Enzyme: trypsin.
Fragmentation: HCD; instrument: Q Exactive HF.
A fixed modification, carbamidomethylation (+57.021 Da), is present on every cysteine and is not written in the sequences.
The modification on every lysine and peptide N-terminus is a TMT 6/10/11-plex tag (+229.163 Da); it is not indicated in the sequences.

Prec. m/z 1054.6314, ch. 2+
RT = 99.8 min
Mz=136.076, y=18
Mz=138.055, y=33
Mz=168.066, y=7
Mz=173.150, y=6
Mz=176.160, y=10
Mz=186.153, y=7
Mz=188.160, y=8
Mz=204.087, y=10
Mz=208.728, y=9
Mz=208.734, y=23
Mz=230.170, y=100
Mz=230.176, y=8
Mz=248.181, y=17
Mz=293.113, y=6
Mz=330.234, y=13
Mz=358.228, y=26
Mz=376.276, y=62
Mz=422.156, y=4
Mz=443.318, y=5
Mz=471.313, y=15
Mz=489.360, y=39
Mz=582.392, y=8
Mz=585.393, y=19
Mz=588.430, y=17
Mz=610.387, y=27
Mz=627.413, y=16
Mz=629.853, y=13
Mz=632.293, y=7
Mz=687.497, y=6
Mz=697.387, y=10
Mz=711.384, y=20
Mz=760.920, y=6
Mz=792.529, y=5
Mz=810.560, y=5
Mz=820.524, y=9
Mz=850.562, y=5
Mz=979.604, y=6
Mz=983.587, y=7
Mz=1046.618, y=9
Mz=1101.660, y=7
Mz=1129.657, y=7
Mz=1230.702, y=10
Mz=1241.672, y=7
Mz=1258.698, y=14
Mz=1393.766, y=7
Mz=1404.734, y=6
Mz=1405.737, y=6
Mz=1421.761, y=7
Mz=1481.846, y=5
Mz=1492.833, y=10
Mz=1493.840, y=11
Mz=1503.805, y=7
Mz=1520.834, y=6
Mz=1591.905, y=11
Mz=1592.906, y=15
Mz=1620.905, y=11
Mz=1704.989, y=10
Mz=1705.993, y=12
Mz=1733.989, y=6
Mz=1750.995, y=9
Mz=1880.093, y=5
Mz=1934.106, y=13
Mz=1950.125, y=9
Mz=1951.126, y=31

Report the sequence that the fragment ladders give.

The precursor sits at m/z 1054.6314 with charge 2+, so the neutral mass is 2107.248 Da.

y ladder, read from the C-terminal end, beginning with water plus a proton (19.018):
y1 376.276: +357.258 = K(+229.16)
y2 489.360: +113.084 = L/I
y3 588.430: +99.070 = V
y4 687.497: +99.067 = V
y5 850.562: +163.065 = Y
y6 979.604: +129.042 = E
y ion 1481.846: +502.242 = a gap, left open
Going from the last y ion to the whole peptide (MH+): 626.41 = a gap, left open

Starting from a proton (1.007), the b series reads from the N-terminus:
b1 358.228: +357.221 = Q with the terminal +229.16
b2 471.313: +113.085 = L/I
b3 627.413: +156.100 = R
b ion 1129.657: +502.244 = a gap, left open
b ion 1258.698: +129.041 = E
b ion 1421.761: +163.063 = Y
b ion 1520.834: +99.073 = V
Delta (MH+ - H2O - last b): 569.41 = a gap, left open

Result: QLR(502.244 Da)EYVVLK, incomplete where a mass is shown. I and L are not distinguished.

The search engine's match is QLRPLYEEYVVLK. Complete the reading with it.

- PLYE: calculated 502.243, observed 502.244
Peptide mass: 2107.245 Da (calculated).

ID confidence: very strong
Fragment matches: immonium Y = 136.08, whole tag = 230.17, internal YE = 293.11, a_1+ = 330.23, b_1+ = 358.23, y_1+ = 376.28, internal YEE = 422.16, a_2+ = 443.32, b_2+ = 471.31, y_2+ = 489.36, y_3+ = 588.43, b_3-NH3+ = 610.39, b_3+ = 627.41, b_8++ = 629.85, internal PLYEE = 632.29, y_4+ = 687.50, b_9++ = 711.38, b_10++ = 760.92, b_5-NH3+ = 820.52, y_5+ = 850.56, y_6+ = 979.60, b_6-NH3+ = 983.59, a_7+ = 1101.66, b_7+ = 1129.66, a_8+ = 1230.70, b_8-NH3+ = 1241.67, b_8+ = 1258.70, a_9+ = 1393.77, b_9-NH3+ = 1404.73, b_9-NH3+ iso1 = 1405.74, b_9+ = 1421.76, y_10+ = 1481.85, a_10+ = 1492.83, a_10+ iso1 = 1493.84, b_10-NH3+ = 1503.81, b_10+ = 1520.83, y_12-NH3+ = 1733.99